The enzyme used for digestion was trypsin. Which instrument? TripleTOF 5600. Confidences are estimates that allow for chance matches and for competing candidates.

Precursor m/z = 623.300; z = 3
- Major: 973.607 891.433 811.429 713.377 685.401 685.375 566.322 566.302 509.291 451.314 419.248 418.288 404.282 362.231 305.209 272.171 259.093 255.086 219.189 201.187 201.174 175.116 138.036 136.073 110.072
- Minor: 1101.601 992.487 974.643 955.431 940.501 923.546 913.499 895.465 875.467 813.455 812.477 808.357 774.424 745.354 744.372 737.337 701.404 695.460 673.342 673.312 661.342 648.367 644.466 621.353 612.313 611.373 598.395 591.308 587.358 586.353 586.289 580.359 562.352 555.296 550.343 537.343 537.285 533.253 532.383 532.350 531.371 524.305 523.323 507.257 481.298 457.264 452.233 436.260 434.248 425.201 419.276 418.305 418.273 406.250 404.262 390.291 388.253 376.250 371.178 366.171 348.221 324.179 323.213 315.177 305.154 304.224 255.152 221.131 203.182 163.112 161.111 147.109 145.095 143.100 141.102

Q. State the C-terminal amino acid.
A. Residue: arginine (R).

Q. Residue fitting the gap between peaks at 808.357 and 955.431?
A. It works out to 147.074, which fits phenylalanine (F) (residue mass 147.068).

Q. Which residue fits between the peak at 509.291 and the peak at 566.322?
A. Observed difference: 57.031. Matching residue: glycine (G). Residue mass: 57.021.

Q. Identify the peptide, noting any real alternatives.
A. [+304.2054]-GFGFVTFASEQAM[+15.9949]R [99%]

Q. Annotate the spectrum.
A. {"175.12": "y1", "305.21": "whole tag", "362.23": "b1", "481.30": "a2", "509.29": "b2", "566.32": "b3", "586.29": "y5-64", "673.31": "y6-64", "685.40": "a4", "713.38": "b4", "737.34": "y6", "745.35": "y13-17^2", "808.36": "y7", "812.48": "b5", "891.43": "y8-64", "895.47": "b6-18", "913.50": "b6", "955.43": "y8"}

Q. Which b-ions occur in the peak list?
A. b1, b2, b3, b4, b5 and b6.

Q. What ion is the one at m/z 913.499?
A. m/z 913.499 is due to b6, that is, the first 6 residues (GFGFVT), charge 1+.

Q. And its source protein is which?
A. RRM domain-containing protein (Ahy_B03g068103, A0A445A903), residues 50 to 63.